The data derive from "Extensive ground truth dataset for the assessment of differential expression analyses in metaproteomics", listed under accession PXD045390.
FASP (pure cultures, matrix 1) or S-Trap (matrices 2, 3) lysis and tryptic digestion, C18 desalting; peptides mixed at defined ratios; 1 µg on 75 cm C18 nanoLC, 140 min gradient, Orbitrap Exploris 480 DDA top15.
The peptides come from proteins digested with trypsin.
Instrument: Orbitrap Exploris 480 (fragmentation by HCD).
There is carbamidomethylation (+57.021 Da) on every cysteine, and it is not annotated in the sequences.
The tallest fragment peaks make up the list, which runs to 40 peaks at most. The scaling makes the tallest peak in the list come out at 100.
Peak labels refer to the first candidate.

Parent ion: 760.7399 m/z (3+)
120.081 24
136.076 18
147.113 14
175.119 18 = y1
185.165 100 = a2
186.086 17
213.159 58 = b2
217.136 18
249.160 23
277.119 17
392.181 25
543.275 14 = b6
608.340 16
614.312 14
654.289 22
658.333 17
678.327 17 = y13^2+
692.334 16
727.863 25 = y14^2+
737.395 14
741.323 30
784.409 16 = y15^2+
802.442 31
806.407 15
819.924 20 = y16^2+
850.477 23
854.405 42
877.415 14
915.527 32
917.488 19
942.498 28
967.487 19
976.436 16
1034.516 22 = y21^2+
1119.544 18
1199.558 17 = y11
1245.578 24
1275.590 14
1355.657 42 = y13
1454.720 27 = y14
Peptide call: LVAGSDVAIVGVDDSHSALIADR
Reliability: fairly high
PTMs: none
Chemical formula: C97H162N28O35
Monoisotopic mass: 2279.1757 Da
Share of listed intensity explained: 39%
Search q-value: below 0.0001
Measured neutral mass: 2279.198 Da
Residues whose order the peaks leave open: L1-V2, A3-D6, G11-V12, D13-D22